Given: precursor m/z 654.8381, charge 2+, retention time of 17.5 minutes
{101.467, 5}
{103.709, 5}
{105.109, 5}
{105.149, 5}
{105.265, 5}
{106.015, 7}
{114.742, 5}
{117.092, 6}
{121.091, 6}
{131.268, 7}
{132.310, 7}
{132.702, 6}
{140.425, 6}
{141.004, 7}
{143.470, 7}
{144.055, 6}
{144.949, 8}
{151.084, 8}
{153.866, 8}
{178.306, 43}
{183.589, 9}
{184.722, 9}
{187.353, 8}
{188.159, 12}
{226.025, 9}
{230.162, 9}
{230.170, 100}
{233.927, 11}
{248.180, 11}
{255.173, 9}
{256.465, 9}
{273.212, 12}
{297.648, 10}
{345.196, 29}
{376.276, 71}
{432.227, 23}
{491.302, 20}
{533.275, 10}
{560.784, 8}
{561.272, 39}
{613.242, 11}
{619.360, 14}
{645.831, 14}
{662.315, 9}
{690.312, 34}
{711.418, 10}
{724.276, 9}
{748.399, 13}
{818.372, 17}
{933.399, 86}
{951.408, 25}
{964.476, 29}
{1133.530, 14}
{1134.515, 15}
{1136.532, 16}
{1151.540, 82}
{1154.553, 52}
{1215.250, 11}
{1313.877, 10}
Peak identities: [(376.276, "y1 +K(tmt)"), (491.302, "y2 +D"), (619.360, "y3 +Q"), (748.399, "y4 +E"), (964.476, "y6 +SE"), (345.196, "b1 +(tmt)-D"), (432.227, "b2 +S"), (561.272, "b3 +E"), (690.312, "b4 +E"), (818.372, "b5 +Q"), (933.399, "b6 +D"), (533.275, "a3"), (662.315, "a4"), (645.831, "p-H2O++"), (230.170, "whole tag")]
Peptide call: (tmt)-DSEEQDK(tmt) - 0.99
Theoretical neutral mass: 1307.6611 Da; Error: +0.4 ppm; Intensity explained: 48%; Bonds covered: 6 of 6; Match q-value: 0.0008; From protein: DNA polymerase epsilon subunit 3 (Pole3, Q9JKP7); Location: 114-120; Protein's organism: Mus musculus

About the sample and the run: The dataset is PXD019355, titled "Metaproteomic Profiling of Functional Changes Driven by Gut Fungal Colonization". organism=Mus musculus. Recorded for this sample: material: jejunal tissue. Protease: trypsin. Fragment spectra were generated by HCD and measured on Orbitrap Fusion Lumos.